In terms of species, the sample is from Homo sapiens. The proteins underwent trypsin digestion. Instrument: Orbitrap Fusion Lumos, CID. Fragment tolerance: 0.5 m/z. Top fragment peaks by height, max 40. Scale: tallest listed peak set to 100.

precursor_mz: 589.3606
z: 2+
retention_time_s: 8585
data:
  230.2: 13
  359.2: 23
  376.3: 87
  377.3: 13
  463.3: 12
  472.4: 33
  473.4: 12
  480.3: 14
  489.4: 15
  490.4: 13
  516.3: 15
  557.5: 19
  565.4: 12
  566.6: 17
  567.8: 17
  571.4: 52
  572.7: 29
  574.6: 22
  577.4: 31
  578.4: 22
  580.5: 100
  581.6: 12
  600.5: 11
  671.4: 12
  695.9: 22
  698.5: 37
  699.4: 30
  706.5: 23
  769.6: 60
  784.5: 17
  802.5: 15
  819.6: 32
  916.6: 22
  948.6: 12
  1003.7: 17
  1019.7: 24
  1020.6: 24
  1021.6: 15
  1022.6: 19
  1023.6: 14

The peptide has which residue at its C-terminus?
Arginine, written R.

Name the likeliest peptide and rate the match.
[TMT6plex]-EILLAFSR
Certainty: 99%

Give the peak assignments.
580.5 = precursor-H2O^2+ | 769.6 = b5 | 698.5 = b4 | 472.4 = b2 | 819.6 = y7 | 359.2 = b1 | 706.5 = y6 | 916.6 = b6 | 557.5 = a3 | 1003.7 = b7 | 802.5 = y7-NH3 | 480.3 = y4 | 463.3 = y4-NH3 | 473.4 = b2 M+1

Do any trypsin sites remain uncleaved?
Missed cleavages: none.

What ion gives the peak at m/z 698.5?
The identity of the m/z 698.5 peak is b4: the first 4 residues (EILL), charge 1+.